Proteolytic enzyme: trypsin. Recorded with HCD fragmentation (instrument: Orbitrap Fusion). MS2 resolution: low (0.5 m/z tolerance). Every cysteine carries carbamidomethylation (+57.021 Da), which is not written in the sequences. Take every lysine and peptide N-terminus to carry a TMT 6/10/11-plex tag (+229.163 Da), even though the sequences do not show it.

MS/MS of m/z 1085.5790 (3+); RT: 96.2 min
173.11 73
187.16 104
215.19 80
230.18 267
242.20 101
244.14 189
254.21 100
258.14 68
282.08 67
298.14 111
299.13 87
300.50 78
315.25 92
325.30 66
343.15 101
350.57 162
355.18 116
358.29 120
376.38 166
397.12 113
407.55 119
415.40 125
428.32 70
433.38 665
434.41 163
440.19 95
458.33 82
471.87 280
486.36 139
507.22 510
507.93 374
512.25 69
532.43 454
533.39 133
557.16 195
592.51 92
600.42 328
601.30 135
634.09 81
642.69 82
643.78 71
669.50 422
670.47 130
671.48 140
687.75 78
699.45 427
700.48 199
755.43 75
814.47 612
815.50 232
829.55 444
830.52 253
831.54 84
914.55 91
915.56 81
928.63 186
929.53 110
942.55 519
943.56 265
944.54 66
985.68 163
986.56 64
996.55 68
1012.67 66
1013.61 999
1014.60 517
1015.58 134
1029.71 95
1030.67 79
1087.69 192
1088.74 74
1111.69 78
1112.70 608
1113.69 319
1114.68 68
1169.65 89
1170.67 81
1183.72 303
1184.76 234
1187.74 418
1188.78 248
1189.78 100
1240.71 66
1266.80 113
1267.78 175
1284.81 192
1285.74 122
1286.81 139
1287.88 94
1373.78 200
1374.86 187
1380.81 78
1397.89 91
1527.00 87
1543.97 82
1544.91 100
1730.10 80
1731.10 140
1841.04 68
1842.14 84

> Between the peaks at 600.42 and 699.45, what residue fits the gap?
A residue mass of 99.07, that of valine (V), matches the observed gap of 99.03.

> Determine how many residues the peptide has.
27 residues in total.

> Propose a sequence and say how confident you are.
QQNVDQAVATLQGEGLSVTGTVCHVGK (confidence 99%)

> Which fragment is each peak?
m/z 358.29: b1
m/z 376.38: y1
m/z 415.40: y2-H2O or y5++
m/z 433.38: y2
m/z 434.41: y2 M+1
m/z 458.33: a2
m/z 471.87: b6++
m/z 486.36: b2
m/z 532.43: y3
m/z 533.39: y3 M+1
m/z 592.51: b9++
m/z 600.42: b3
m/z 601.30: b3 M+1
m/z 669.50: y4
m/z 670.47: y4 M+1
m/z 671.48: a4
m/z 687.75: y11++
m/z 699.45: b4
m/z 700.48: b4 M+1
m/z 814.47: b5
m/z 815.50: b5 M+1
m/z 829.55: y5
m/z 830.52: y5 M+1
m/z 914.55: a6
m/z 928.63: y6
m/z 942.55: b6
m/z 943.56: b6 M+1
m/z 996.55: b7-NH3
m/z 1012.67: y7-NH3
m/z 1013.61: b7
m/z 1014.60: b7 M+1
m/z 1029.71: y7
m/z 1030.67: y7 M+1
m/z 1112.70: b8
m/z 1169.65: y9-H2O
m/z 1183.72: b9
m/z 1184.76: b9 M+1
m/z 1187.74: y9
m/z 1188.78: y9 M+1
m/z 1266.80: b10-H2O
m/z 1267.78: b10-NH3
m/z 1284.81: b10 or b23-H2O++
m/z 1286.81: y10
m/z 1287.88: y10 M+1
m/z 1373.78: y11
m/z 1374.86: y11 M+1
m/z 1380.81: b11-NH3
m/z 1397.89: b11
m/z 1543.97: y13
m/z 1730.10: y15
m/z 1841.04: y16-NH3
m/z 1842.14: y16-NH3 M+1

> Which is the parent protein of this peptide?
Dehydrogenase/reductase SDR family member 4-like 2 (DHRS4L2, Q6PKH6), residues 66 to 92; number of other genes with the same peptide: 1.

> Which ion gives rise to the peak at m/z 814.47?
Ion: b5. m/z: 814.47. Corresponds to the first 5 residues (QQNVD), charge 1+.

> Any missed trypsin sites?
Count: 0.

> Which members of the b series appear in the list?
b1, b2, b3, b4, b5, b6, b7, b8, b9 and b11.